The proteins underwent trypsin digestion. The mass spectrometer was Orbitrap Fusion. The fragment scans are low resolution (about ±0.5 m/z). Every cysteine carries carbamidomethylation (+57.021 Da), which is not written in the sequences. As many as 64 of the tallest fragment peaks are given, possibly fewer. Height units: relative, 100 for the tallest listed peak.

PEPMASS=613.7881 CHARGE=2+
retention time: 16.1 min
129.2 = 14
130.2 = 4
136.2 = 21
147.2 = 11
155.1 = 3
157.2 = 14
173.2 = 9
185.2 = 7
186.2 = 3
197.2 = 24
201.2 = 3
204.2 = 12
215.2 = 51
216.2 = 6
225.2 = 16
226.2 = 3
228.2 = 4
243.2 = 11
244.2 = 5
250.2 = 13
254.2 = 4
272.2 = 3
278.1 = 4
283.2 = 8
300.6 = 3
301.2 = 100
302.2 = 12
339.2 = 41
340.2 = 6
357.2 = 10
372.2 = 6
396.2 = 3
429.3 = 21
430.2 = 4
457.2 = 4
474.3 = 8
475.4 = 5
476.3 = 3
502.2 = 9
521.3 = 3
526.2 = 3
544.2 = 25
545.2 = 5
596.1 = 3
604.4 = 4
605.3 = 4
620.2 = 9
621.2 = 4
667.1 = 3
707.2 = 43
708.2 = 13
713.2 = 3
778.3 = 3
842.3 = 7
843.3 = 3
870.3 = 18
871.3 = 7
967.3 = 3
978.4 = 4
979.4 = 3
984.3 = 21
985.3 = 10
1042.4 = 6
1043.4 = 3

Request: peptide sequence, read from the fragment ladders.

The precursor is at m/z 613.7881, its charge is 2+, and its neutral mass is 1225.562 Da.

y fragments, read from the C-terminus, starting with one water and one proton (19.018):
y1 147.2: +128.2 = K/Q
y2 204.2: +57.0 = G
y3 301.2: +97.0 = P
y4 372.2: +71.0 = A
y5 429.3: +57.1 = G
y6 544.2: +114.9 = D
y7 707.2: +163.0 = Y
y8 870.3: +163.1 = Y
y9 984.3: +114.0 = N
Beyond the last y ion, up to the whole peptide (MH+): 242.3 = perhaps E + L/I, or K/Q + N (order unknown)

b series, N-terminal residue first, counted from a proton (1.007):
b2 243.2: +242.2 = perhaps E + L/I, or K/Q + N (order unknown)
b3 357.2: +114.0 = N

Combined: (242.2 Da)NYYDGAPG(K/Q). These steps give only the mass of each gap.

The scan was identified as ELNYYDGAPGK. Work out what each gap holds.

242.2: EL, 242.127 by calculation
Calculated mass 1225.562 Da; observed 1225.562 Da.

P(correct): 99%
Peak identities: [(129.2, "y1-18"), (136.2, "immonium Y"), (147.2, "y1"), (204.2, "y2"), (215.2, "a2 or y5^2"), (225.2, "b2-18"), (243.2, "b2"), (283.2, "y3-18"), (301.2, "y3"), (339.2, "b3-18"), (357.2, "b3"), (372.2, "y4"), (429.3, "y5"), (430.2, "y5+i"), (502.2, "b4-18"), (526.2, "y6-18"), (544.2, "y6"), (545.2, "y6+i"), (707.2, "y7"), (708.2, "y7+i"), (870.3, "y8"), (871.3, "y8+i"), (984.3, "y9"), (985.3, "y9+i")]